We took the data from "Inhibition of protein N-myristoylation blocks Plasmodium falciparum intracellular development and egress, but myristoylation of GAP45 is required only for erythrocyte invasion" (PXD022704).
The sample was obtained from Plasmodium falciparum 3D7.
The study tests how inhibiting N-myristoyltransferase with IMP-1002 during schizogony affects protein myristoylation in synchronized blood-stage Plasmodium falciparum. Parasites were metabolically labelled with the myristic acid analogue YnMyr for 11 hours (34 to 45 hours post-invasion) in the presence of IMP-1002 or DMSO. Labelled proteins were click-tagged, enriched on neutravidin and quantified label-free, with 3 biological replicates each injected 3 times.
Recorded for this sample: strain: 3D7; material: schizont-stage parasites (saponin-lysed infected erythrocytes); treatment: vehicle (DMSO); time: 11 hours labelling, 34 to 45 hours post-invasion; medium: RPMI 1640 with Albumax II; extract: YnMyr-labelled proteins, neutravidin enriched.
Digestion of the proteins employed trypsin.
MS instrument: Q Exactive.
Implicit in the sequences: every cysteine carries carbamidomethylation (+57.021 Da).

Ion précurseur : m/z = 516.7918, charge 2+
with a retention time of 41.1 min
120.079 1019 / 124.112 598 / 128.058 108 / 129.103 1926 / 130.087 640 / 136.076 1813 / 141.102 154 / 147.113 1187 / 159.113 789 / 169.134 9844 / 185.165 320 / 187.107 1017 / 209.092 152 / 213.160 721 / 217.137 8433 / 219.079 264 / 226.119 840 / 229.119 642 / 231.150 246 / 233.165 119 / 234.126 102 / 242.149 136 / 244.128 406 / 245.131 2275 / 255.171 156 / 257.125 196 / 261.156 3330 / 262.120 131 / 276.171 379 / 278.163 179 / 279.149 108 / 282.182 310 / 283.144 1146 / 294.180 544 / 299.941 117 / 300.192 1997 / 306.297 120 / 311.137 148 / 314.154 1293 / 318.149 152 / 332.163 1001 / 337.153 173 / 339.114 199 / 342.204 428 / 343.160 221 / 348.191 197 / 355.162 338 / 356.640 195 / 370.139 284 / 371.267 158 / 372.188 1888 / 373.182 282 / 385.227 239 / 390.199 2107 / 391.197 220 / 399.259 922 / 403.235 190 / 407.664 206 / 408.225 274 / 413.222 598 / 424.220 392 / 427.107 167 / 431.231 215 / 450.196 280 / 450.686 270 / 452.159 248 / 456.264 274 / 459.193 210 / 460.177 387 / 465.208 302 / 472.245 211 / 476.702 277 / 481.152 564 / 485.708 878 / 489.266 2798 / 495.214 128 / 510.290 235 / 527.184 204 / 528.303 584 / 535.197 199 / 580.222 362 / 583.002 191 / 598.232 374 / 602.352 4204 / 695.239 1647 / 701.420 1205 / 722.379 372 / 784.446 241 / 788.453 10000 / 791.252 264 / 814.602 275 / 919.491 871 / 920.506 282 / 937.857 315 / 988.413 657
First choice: LMSVIVENK
ID confidence: 99%
Also possible: none
Modifications: none; Chemical formula: C45H81N11O14S; Precursor mass error: +0.5 ppm; Explained intensity: 62%; Bond coverage: 8 of 8; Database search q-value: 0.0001; Source protein: P-type Ca(2+) transporter (PF3D7_0106300, Q76NN8); Residues: 699-707; Taxon: Plasmodium falciparum; Order not fixed by the main ion series: none
Fragment matches: 147.11 [y1], 261.16 [y2], 390.20 [y3], 489.27 [y4], 602.35 [y5], 701.42 [y6], 788.45 [y7], 919.49 [y8], 245.13 [b2], 332.16 [b3], 431.23 [b4], 129.10 [y1-H2O], 130.09 [y1-NH3], 244.13 [y2-NH3], 372.19 [y3-H2O], 472.25 [y4-NH3], 342.20 [y6-H2O^2], 314.15 [b3-H2O], 413.22 [b4-H2O], 217.14 [a2], 403.24 [a4], 159.11 [int SV-CO], 185.17 [int VI-CO], 187.11 [int SV], 213.16 [int VI], 219.08 [int MS], 229.12 [int VE], 282.18 [int SVI-H2O], 300.19 [int SVI], 318.15 [int MSV], 343.16 [int VEN], 399.26 [int SVIV]